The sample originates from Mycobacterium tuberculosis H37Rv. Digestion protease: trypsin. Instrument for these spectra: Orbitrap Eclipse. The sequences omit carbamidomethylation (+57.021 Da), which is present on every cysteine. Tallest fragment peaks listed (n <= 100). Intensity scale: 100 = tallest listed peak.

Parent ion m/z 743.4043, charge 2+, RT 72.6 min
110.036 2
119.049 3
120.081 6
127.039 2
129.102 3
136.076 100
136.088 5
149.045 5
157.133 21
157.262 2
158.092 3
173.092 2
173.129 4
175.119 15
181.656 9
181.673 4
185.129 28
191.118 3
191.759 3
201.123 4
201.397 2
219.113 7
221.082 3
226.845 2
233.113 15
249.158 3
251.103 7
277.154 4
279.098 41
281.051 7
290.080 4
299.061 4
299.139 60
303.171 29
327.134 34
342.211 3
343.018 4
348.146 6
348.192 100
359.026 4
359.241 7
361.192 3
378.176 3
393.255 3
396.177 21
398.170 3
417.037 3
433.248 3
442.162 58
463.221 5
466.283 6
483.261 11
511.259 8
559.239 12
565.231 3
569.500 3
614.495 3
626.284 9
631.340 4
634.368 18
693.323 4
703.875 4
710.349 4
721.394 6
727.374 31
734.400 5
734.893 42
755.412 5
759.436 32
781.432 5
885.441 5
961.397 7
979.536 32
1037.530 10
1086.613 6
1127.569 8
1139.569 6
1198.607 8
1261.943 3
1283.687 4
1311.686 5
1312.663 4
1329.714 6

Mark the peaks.
175.119 y1
359.241 y3
759.436 y7
1086.613 y10
727.374 b6
885.441 b8
1127.569 b10
1198.607 b11
1311.686 b12
158.092 y1-NH3
342.211 y3-NH3
1312.663 y12-NH3
710.349 b6-NH3
1283.687 a12
734.400 precursor-H2O++
734.893 precursor-NH3++

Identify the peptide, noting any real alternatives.
RNELVDGTIEAIR - 99%

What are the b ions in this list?
b6, b8, b10, b11 and b12.